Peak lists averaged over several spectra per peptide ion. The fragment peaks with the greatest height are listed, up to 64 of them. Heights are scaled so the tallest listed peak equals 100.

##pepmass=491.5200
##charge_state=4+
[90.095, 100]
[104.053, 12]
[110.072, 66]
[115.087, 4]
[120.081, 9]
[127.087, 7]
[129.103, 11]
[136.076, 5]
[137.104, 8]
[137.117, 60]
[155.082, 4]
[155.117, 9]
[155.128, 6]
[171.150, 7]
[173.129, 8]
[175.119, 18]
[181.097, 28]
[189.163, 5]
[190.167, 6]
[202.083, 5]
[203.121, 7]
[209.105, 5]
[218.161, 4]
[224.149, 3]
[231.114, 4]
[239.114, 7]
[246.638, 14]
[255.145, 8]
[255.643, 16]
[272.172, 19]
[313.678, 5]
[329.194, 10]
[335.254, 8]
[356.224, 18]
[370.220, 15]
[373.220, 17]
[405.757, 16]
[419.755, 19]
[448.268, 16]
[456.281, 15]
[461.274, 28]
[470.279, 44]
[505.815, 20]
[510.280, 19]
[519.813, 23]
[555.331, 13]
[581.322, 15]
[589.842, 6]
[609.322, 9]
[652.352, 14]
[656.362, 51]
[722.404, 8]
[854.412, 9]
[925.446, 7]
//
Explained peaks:
175.119 y1
272.172 y2
373.220 y3
510.280 y4
255.643 y4++
581.322 y5
652.352 y6
854.412 y8
925.446 y9
313.678 b6++
370.220 b7++
419.755 b8++
470.279 b9++
519.813 b10++
656.362 b13++
255.145 y2-NH3
246.638 y4-H2O++
609.322 b6-NH3
722.404 b7-NH3
461.274 b9-H2O++
589.842 b12-H2O++
209.105 internal-AH
239.114 internal-HT
110.072 imm. H
Ranked matches: {"RQRGGAIVTVASDAAHTPR": "99%"}
Elemental formula: C81H139N31O26
Monoisotopic mass: 1962.0508 Da
Intensity explained: 51%
Cleavages seen: 12 of 18

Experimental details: The specimen is from Escherichia coli. The data were collected using HCD fragmentation.